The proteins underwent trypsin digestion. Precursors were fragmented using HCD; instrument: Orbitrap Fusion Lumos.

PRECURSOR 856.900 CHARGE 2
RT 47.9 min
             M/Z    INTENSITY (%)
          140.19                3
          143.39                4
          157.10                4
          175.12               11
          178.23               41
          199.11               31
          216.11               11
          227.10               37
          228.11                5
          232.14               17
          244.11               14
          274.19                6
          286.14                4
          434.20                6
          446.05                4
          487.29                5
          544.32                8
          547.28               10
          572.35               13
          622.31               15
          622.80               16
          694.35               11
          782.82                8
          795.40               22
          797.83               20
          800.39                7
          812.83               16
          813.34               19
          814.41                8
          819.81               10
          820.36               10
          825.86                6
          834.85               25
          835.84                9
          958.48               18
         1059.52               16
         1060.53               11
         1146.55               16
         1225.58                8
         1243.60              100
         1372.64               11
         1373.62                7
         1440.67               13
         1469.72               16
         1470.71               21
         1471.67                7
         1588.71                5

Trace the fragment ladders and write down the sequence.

Given a precursor m/z of 856.900 and a charge of 2+, the neutral mass equals 1711.785 Da.

Here is the y series, read from the C-terminus and starting from water plus a proton (19.018):
y1 175.12: +156.10 = R
y2 232.14: +57.02 = G
y4 434.20: +202.06 = a gap that could be A + M, or C + V, or D + S
y5 547.28: +113.08 = L/I
y6 694.35: +147.07 = F
y7 795.40: +101.05 = T
y8 958.48: +163.08 = Y
y9 1059.52: +101.04 = T
y10 1146.55: +87.03 = S
y11 1243.60: +97.05 = P
y12 1372.64: +129.04 = E
Last y ion to whole peptide (MH+): 340.15 = an unresolved gap

Combined: [340.15 Da]EPSTYTFL[202.06 Da]GR. These steps give only the mass of each gap. Mass does not tell L from I, so L stands for either.

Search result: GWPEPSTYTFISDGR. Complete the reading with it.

Gap 340.15 -> GWP (340.154)
Gap 202.06 -> SD (202.059)
Calculated mass 1711.784 Da; observed 1711.785 Da.

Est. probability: 99%
Fragment assignments:
175.12  y1
199.11  internal PE-CO
216.11  a2
227.10  internal PE
232.14  y2
244.11  b2
434.20  y4
547.28  y5
622.31  y11²⁺
694.35  y6
795.40  y7
958.48  y8
1059.52  y9
1146.55  y10
1225.58  y11-H2O
1243.60  y11
1372.64  y12